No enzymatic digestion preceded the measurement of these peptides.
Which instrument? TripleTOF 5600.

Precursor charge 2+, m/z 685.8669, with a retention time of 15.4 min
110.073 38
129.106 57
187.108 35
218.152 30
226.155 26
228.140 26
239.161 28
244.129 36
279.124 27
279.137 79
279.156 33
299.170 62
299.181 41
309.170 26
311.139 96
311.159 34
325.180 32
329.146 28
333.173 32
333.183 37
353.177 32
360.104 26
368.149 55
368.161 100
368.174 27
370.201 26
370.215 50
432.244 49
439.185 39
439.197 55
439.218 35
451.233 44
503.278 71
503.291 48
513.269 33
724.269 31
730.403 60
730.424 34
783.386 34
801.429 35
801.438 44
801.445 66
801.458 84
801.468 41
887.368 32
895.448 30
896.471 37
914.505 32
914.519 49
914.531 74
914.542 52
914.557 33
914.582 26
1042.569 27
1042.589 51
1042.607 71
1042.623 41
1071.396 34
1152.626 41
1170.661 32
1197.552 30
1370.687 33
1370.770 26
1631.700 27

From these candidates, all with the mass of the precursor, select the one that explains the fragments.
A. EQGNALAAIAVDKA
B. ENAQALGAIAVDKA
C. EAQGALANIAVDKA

C, which is EAQGALANIAVDKA.

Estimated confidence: confident
Assigned peaks: 218.15 (y2); 333.17 (y3); 432.24 (y4); 503.28 (y5); 730.40 (y7); 801.45 (y8); 914.53 (y9); 1042.59 (y11); 1170.66 (y12); 329.15 (b3); 1152.63 (y12-H2O); 311.14 (b3-H2O); 368.16 (b4-H2O); 439.20 (b5-H2O); 299.17 (int. LAN)